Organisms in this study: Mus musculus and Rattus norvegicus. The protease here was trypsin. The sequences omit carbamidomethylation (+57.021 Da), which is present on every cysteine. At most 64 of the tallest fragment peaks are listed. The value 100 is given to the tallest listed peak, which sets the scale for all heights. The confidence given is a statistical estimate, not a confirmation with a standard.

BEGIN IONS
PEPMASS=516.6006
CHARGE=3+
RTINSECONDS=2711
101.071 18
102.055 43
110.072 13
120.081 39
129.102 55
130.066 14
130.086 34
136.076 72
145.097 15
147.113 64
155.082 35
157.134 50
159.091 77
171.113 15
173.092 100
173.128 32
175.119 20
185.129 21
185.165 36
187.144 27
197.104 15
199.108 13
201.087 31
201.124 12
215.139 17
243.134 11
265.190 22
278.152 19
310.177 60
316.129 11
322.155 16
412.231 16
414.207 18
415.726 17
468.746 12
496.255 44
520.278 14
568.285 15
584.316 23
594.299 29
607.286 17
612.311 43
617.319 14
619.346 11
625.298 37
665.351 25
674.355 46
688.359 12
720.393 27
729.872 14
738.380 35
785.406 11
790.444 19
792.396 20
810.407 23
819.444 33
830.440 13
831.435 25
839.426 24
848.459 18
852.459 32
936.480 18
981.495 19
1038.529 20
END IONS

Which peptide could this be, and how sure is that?
AEGRPTPTIEWYK
Chance of being right: 0.99

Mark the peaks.
147.113 [y1], 310.177 [y2], 496.255 [y3], 625.298 [y4], 738.380 [y5], 839.426 [y6], 936.480 [y7], 468.746 [y7(2+)], 674.355 [y11(2+)], 201.087 [b2], 414.207 [b4], 612.311 [b6], 810.407 [b8], 129.102 [y1-H2O], 130.086 [y1-NH3], 607.286 [y4-H2O], 665.351 [y11-H2O(2+)], 729.872 [y12-H2O(2+)], 594.299 [b6-H2O], 792.396 [b8-H2O], 173.092 [a2], 584.316 [a6], 171.113 [internal PT-CO], 187.144 [internal TI-CO], 199.108 [internal PT], 215.139 [internal TI], 243.134 [internal IE], 316.129 [internal EW], 412.231 [internal GRPT], 102.055 [immonium E], 136.076 [immonium Y], 159.091 [immonium W]

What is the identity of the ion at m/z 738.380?
The peak at m/z 738.380 is the ion y5, which here means the last 5 residues (IEWYK), charge 1+.

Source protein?
Roundabout homolog 1 (Robo1, O89026, Mus musculus), residues 52 to 64; number of other genes with the same peptide: 4.

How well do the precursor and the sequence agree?
The calculated m/z equals 516.5999; accordingly, the error equals +1.3 ppm.